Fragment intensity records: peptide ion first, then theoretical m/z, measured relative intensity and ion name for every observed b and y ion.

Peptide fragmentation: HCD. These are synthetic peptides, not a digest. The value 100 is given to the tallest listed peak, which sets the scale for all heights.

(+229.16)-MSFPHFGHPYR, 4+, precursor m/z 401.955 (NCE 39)
175.119 59 y1
218.121 26 y3^2
286.651 8 y4^2
338.182 75 y2
361.211 55 b1
388.696 4 y6^2
415.215 13 b5^2
435.235 74 y3
448.243 100 b2
457.225 8 y7^2
517.260 3 b7^2
572.294 5 y4
595.311 78 b3
629.315 29 y5
692.364 5 b4
776.384 28 y6
829.423 5 b5

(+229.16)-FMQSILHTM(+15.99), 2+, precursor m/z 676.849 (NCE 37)
166.053 15 y1
267.101 16 y2
377.239 15 b1
404.160 14 y3
508.279 13 b2
517.244 3 y4
543.802 11 b7^2
594.326 9 b8^2
636.338 33 b3
723.370 93 b4
836.454 97 b5
949.538 100 b6
1086.597 2 b7

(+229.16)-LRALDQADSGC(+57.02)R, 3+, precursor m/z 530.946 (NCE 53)
175.119 70 y1
250.181 61 b2^2
285.700 15 b3^2
335.150 11 y2
343.254 47 b1
392.171 17 y3
399.755 100 b5^2
463.785 22 b6^2
479.203 93 y4
499.355 5 b2
556.817 14 b8^2
570.393 5 b3
594.230 12 y5
665.267 8 y6
683.477 4 b4
793.326 5 y7
798.503 10 b5
908.353 2 y8
926.562 1 b6

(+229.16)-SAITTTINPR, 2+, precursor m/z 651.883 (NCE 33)
175.119 32 y1
272.172 86 y2
317.202 81 b1
386.215 17 y3
388.239 100 b2
499.299 11 y4
501.323 87 b3
600.346 16 y5
602.371 35 b4
701.394 27 y6
703.419 35 b5
802.442 81 y7
804.466 76 b6
915.526 51 y8
917.551 41 b7
986.563 49 y9
1031.593 78 b8

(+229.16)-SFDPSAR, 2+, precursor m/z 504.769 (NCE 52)
175.119 100 y1
246.156 12 y2
317.202 39 b1
333.188 6 y3
430.241 100 y4
464.271 20 b2
579.298 54 b3

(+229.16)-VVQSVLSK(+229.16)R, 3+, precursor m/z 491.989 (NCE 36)
175.119 73 y1
266.692 4 y2^2
310.208 6 y3^2
329.239 39 b1
366.750 6 y4^2
416.284 5 y5^2
428.307 45 b2
459.800 10 y6^2
523.830 22 y7^2
556.366 50 b3
573.364 87 y8^2
619.409 14 y3
643.398 100 b4
732.493 17 y4
742.466 42 b5
831.561 8 y5
855.550 13 b6
918.593 28 y6
942.582 9 b7
1046.652 19 y7
1145.720 17 y8

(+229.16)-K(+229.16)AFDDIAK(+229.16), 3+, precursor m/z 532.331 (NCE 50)
294.218 25 b1^2
329.736 15 b2^2
376.276 54 y1
403.270 7 b3^2
447.313 60 y2
460.784 40 b4^2
518.297 100 b5^2
560.397 27 y3
574.839 2 b6^2
587.428 21 b1
658.465 7 b2
675.424 15 y4
790.451 7 y5
805.534 3 b3
920.561 11 b4
937.519 5 y6
1008.556 5 y7
1035.588 26 b5
1148.672 1 b6

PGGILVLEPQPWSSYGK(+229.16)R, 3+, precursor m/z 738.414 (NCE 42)
155.081 31 b2
175.119 19 y1
212.103 100 b3
325.187 56 b4
438.271 23 b5
537.340 4 b6
589.398 3 y3
605.333 47 y8^2
669.362 5 y9^2
717.888 27 y10^2
779.466 2 b8
782.409 6 y11^2
838.952 4 y12^2
839.494 5 y5
926.526 11 y6
1112.605 6 y7
1209.658 34 y8
1434.769 8 y10

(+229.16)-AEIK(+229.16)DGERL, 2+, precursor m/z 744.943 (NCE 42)
288.203 17 y2
301.207 14 b1
417.246 2 y3
430.250 31 b2
473.780 3 y6^2
474.267 100 y4
508.313 16 b5^2
530.322 4 y7^2
536.824 2 b6^2
543.334 11 b3
589.294 4 y5
594.843 2 y8^2
601.345 6 b7^2
679.396 10 b8^2
900.592 4 b4
946.552 5 y6
1015.619 25 b5
1059.636 4 y7
1188.679 4 y8

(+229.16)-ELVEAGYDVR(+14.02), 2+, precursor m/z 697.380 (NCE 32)
189.135 15 y1
288.203 100 y2
359.213 12 b1
472.297 10 b2
571.365 11 b3
623.315 2 y5
694.352 5 y6
700.408 13 b4
771.445 8 b5
823.394 4 y7
828.466 6 b6
922.463 4 y8
991.530 3 b7
1035.547 6 y9
1106.557 48 b8
1205.625 3 b9